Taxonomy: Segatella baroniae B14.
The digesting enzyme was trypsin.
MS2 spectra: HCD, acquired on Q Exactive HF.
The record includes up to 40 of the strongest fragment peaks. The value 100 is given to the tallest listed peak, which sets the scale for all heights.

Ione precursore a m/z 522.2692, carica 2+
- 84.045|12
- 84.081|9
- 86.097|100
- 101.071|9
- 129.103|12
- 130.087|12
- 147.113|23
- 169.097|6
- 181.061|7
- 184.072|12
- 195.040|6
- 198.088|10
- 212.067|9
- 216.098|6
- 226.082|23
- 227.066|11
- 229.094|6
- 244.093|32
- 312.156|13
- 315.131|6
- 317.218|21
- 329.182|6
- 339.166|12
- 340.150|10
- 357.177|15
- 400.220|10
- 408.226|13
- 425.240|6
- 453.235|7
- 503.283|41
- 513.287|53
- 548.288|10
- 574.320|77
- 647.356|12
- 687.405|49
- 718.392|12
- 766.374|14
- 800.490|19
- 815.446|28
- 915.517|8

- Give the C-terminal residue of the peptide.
  Arginine, i.e. R.

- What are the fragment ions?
  548.288 (y4+) | 647.356 (y5+) | 718.392 (y6+) | 815.446 (y7+) | 408.226 (y7++) | 229.094 (b2+) | 212.067 (b2-NH3+) | 84.045 (immonium E-H2O) | 86.097 (immonium L/I)

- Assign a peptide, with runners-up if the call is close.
  - NNPAVELMR	near certain
Further peaks fit a co-eluting peptide: QDILAGEGIK, charge 2, m/z 522.29; its peaks: 147.113 (y1+) | 244.093 (b2+) | 317.218 (y3+) | 357.177 (b3+) | 503.283 (y5+) | 574.320 (y6+) | 687.405 (y7+) | 800.490 (y8+) | 915.517 (y9+)